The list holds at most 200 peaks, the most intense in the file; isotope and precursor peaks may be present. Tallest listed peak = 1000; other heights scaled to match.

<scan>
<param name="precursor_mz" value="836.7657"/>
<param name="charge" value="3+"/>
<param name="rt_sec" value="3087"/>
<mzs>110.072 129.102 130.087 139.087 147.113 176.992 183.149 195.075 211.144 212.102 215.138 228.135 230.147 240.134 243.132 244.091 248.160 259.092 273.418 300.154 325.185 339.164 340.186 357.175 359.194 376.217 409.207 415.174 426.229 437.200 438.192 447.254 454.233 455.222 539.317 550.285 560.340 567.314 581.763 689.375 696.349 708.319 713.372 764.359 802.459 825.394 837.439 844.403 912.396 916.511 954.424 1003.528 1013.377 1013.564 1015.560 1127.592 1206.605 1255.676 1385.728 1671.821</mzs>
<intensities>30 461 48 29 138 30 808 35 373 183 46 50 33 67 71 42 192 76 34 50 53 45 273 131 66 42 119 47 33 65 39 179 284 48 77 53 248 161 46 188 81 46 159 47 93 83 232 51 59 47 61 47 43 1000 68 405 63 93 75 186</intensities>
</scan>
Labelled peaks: 147.113: y1 +K; 248.160: y2 +T; 376.217: y3 +Q; 447.254: y4 +A; 560.340: y5 +L; 689.375: y6 +E; 802.459: y7 +L; 916.511: y8 +N; 1013.564: y9 +P; 1127.592: y10 +N; 1255.676: y11 +K; 211.144: b2 +PL; 340.186: b3 +E; 454.233: b4 +N; 567.314: b5 +L; 696.349: b6 +E; 825.394: b7 +E; 954.424: b8 +E; 129.102: y1-18; 130.087: y1-17; 230.147: y2-18; 359.194: y3-17; 437.200: b4-17; 550.285: b5-17; 183.149: a2; 539.317: a5; 212.102: internal NP; 215.138: internal LE-28; 228.135: internal NL; 243.132: internal LE; 244.091: internal EN; 259.092: internal EE; 300.154: internal EGL; 325.185: internal PNL; 339.164: internal LEN-18; 357.175: internal LEN
Interpretation: PLENLEEEGLEKNPNLELAQTK [0.99]
Modified residues: none | Elemental formula: C108H178N28O40 | Precursor mass error: -0.1 ppm | Intensity explained: 79% | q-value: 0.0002 | Source protein: 26S proteasome non-ATPase regulatory subunit 6 (552319, A0A7M7GXV2) | Position in protein: 2-23 | Measured neutral mass: 2507.275 Da

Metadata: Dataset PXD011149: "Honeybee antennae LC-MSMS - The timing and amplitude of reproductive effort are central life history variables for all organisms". The sample was taken from Apis mellifera. Nurse bee antennae homogenized in liquid nitrogen, urea/thiourea/CHAPS lysis, trypsin digestion, high pH reversed-phase fractionation into 7 fractions; nano-LC-MS/MS on Q Exactive HF with EASY-nLC 1200; label-free quantification in PEAKS. Digest: trypsin.